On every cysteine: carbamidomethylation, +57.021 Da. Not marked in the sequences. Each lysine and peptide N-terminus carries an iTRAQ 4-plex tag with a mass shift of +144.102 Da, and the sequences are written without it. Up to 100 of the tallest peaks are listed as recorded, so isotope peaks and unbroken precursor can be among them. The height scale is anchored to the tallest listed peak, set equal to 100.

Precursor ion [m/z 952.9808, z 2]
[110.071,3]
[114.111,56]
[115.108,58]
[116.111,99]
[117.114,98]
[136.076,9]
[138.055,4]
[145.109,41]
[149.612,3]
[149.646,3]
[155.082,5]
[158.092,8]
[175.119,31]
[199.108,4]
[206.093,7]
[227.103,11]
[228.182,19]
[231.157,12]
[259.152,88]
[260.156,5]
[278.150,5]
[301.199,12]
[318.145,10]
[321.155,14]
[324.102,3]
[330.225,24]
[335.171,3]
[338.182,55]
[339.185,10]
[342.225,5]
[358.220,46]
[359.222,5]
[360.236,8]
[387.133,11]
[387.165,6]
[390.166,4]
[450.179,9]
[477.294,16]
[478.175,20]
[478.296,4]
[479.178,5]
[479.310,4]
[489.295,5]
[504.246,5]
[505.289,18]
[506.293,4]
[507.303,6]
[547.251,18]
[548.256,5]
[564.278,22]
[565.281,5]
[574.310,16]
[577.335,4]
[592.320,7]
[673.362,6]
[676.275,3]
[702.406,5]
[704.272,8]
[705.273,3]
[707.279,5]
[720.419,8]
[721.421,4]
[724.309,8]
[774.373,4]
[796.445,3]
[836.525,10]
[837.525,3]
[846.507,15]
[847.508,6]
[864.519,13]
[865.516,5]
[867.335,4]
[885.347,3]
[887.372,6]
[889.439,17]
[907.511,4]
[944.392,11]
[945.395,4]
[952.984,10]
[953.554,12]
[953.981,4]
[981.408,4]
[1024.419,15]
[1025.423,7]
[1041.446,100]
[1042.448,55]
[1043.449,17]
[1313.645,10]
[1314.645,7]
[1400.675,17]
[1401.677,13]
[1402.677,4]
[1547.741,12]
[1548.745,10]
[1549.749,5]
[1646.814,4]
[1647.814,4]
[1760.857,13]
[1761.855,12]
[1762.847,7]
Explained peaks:
114.111 → reporter ion
115.108 → reporter ion
116.111 → reporter ion
117.114 → reporter ion
136.076 → Y immonium
145.109 → intact tag
155.082 → int PG
158.092 → y1-NH3
175.119 → y1
199.108 → int PE-CO
227.103 → int PE
231.157 → a1
259.152 → b1
260.156 → b1 iso1
318.145 → int PGY
321.155 → y2-NH3
324.102 → int YC
330.225 → a2
338.182 → y2
339.185 → y2 iso1
342.225 → int SK-H2O
358.220 → b2
359.222 → b2 iso1
360.236 → int SK
387.133 → int CPE
390.166 → int PEY
477.294 → a3
478.175 → int PGYC
478.296 → a3 iso1
479.178 → int PGYC iso1
489.295 → int FSK-H2O
505.289 → b3
506.293 → b3 iso1
507.303 → int FSK
547.251 → y4-NH3
548.256 → y4-NH3 iso1
564.278 → y4
565.281 → y4 iso1
574.310 → b4-H2O
592.320 → b4
704.272 → int PGYCPE
705.273 → int PGYCPE iso1
707.279 → y5-NH3
724.309 → y5
774.373 → y11^2
836.525 → a5
837.525 → a5 iso1
846.507 → b5-H2O
847.508 → b5-H2O iso1
864.519 → b5
865.516 → b5 iso1
887.372 → y6
944.392 → y7
945.395 → y7 iso1
952.984 → precursor^2
1024.419 → y8-NH3
1025.423 → y8-NH3 iso1
1041.446 → y8
1042.448 → y8 iso1
1043.449 → y8 iso2
1313.645 → y9
1314.645 → y9 iso1
1400.675 → y10
1401.677 → y10 iso1
1402.677 → y10 iso2
1547.741 → y11
1548.745 → y11 iso1
1549.749 → y11 iso2
1646.814 → y12
1647.814 → y12 iso1
Candidate: NVFSKPGYCPEYR 99%
Chemical formula: C81[13C]6H129N21[15N]2O23S | Calculated mass: 1903.9494 Da | Bonds covered: 11 of 12 | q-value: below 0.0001 | Protein match: WAP four-disulfide core domain protein 15B (Wfdc15b, Q9JHY4) | Residues: 28-40 | Measured neutral mass: 1903.947 Da

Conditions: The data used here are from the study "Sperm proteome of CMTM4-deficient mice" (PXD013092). The sample comes from Mus musculus. Experimental condition: material: sperm; itraq mix: Cmtm4 knockout and wild type. Digestion was done with trypsin. Measured on Q Exactive.